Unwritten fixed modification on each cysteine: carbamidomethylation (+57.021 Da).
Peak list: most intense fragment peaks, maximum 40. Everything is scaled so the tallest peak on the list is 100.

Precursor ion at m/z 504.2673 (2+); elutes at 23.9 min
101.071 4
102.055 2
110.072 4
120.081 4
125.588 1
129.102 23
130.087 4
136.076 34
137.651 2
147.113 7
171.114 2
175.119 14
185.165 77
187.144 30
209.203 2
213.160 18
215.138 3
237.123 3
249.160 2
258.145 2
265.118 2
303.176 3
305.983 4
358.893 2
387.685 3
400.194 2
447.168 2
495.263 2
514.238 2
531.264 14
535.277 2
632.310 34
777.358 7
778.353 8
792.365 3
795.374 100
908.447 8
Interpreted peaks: 175.12 = y1+; 303.18 = y2+; 531.26 = y4+; 632.31 = y5+; 795.37 = y6+; 908.45 = y7+; 213.16 = b2+; 400.19 = y3-NH3+; 514.24 = y4-NH3+; 777.36 = y6-H2O+; 778.35 = y6-NH3+; 185.17 = a2+; 495.26 = parent-H2O++; 237.12 = int(YT-CO); 265.12 = int(YT); 101.07 = imm Q; 136.08 = imm Y
What it could be:
1. VIYTNNQR 99%
Modifications: none
Elemental formula: C43H70N14O14
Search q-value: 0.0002
Measured neutral mass: 1006.520 Da

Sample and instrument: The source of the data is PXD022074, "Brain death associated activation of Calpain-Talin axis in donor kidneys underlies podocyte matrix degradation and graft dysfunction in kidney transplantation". Sample from Homo sapiens. Experimental condition: run type: fraction series; material: kidney cortex biopsy, pooled; fraction: gel slice 11. Digestion protease: trypsin. Source instrument: Q Exactive HF.